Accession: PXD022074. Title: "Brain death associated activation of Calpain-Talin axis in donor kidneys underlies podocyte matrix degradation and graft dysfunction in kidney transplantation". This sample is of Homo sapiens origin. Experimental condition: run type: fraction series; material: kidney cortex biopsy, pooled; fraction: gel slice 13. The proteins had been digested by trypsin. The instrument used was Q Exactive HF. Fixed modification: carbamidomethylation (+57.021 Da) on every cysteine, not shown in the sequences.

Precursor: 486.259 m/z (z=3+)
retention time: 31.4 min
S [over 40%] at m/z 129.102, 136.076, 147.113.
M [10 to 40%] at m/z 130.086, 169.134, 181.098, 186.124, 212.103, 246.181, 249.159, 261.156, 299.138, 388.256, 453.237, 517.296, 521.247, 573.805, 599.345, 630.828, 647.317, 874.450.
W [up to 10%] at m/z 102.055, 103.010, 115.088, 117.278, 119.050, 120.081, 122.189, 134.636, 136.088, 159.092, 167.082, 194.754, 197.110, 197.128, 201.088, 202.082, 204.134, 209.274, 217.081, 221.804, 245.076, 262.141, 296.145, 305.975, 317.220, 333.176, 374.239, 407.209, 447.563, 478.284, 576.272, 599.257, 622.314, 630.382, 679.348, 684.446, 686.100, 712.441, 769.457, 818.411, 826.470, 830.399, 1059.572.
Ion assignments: 102.055 = imm E | 129.102 = y1-H2O | 130.086 = y1-NH3 | 147.113 = y1 | 169.134 = a2 | 197.128 = b2 | 246.181 = y2 | 317.220 = y3 | 388.256 = y4 | 453.237 = y13^3 | 517.296 = y5 | 573.805 = y11^2 | 622.314 = y12-NH3^2 | 630.382 = y6 | 630.828 = y12^2 | 647.317 = b13-NH3^2 | 679.348 = y13^2 | 874.450 = y8 | 1059.572 = y10
Best candidate: VPNSGKDEIEAAVK
Probability correct: 99%
Chemical formula: C62H105N17O23; Backbone bonds with an ion: 11 of 13; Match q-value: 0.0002; Protein: 2-aminomuconic semialdehyde dehydrogenase (ALDH8A1, Q9H2A2); Species: Homo sapiens; Neutral mass: 1455.755 Da; Order taken from the database: G5-K6, D7-E8